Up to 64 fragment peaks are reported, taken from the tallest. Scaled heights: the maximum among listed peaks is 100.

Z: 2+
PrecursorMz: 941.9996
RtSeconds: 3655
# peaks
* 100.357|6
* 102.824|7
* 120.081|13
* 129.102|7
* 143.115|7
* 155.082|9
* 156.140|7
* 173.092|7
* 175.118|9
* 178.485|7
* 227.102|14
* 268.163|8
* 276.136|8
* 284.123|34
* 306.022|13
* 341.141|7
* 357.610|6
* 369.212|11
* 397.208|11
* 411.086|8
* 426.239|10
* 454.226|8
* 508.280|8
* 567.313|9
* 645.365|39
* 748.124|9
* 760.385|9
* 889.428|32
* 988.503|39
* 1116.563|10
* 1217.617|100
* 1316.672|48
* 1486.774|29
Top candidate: IGPEGLVTQVEN[Deamidated]GGVLGSR [99%]
Mods: deamidation on N12
Molecular formula: C80H135N23O29
Theoretical neutral mass: 1881.9796 Da
Matched intensity: 78%
Bond coverage: 11 of 18
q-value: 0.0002
Source protein: Pyruvate kinase PKLR (PKLR, P30613)
Species: Homo sapiens
Measured neutral mass: 1881.985 Da
Residues the ladder does not order: I1-P3, G13-S18
Interpreted peaks:
1217.617 y12
1316.672 y13
988.503 y10
645.365 y7
284.123 int. GPE
889.428 y9
1486.774 y15
227.102 int. PE
397.208 b4
369.212 a4
1116.563 y11
760.385 y8
155.082 int. GP
175.118 y1
567.313 b6
454.226 b5
268.163 b3
341.141 int. GPEG

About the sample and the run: Derived from Homo sapiens. Conditions of this sample: run type: fraction series; material: kidney cortex biopsy, pooled; fraction: gel slice 12. Digestion: trypsin. Data were collected on Q Exactive HF.